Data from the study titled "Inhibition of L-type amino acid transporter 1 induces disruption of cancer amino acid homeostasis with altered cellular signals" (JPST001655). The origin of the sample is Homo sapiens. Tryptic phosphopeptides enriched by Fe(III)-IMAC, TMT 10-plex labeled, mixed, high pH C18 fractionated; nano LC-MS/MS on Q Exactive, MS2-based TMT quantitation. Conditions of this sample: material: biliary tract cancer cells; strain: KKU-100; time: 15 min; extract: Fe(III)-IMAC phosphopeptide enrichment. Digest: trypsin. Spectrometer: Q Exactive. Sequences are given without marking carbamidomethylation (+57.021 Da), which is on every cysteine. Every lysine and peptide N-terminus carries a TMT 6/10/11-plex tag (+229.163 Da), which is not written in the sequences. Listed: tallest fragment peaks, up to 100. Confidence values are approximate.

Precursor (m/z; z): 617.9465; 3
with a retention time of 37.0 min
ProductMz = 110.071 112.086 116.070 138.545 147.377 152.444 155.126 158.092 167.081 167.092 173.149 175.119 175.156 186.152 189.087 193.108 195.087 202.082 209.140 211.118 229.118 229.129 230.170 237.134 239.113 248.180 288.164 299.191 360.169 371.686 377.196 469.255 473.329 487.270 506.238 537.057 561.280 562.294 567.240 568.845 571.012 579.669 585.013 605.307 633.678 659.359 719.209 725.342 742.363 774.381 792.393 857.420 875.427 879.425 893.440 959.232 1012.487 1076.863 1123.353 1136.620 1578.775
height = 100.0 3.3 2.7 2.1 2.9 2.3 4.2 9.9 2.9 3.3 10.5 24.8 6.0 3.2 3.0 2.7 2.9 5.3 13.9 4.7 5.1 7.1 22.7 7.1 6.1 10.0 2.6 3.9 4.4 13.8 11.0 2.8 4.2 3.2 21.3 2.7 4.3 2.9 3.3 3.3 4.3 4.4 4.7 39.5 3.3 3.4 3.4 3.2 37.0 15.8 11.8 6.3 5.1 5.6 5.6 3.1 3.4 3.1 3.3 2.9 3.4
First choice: S(+79.97)TSATDTHHVEMAR, 75%; else ST(+79.97)SATDTHHVEMAR, 10%; else STS(+79.97)ATDTHHVEMAR, 10%
Protein: Branched-chain alpha-ketoacid dehydrogenase kinase (BCKDK, O14874)
Residues: 31-44
Precursor neutral mass: 1850.818 Da
Ions assigned, assuming the first: H immonium at 110.071, y5 at 605.307, y6 at 742.363, y1 at 175.119, whole tag at 230.170, y4 at 506.238, b6-98 at 774.381, internal HV-28 at 209.140, y6(2+) at 371.686, y3 at 377.196, y1-17 at 158.092, internal HV at 237.134, y2-17 at 229.129, internal TH at 239.113, y7 at 879.425, b7-98 at 875.427, internal VE at 229.118, internal TH-28 at 211.118, y3-17 at 360.169, b8-98 at 1012.487, b5-98 at 659.359, b3-18 at 567.240, R-17 immonium at 112.086, y6-17 at 725.342, b3-98 at 487.270, internal TS at 189.087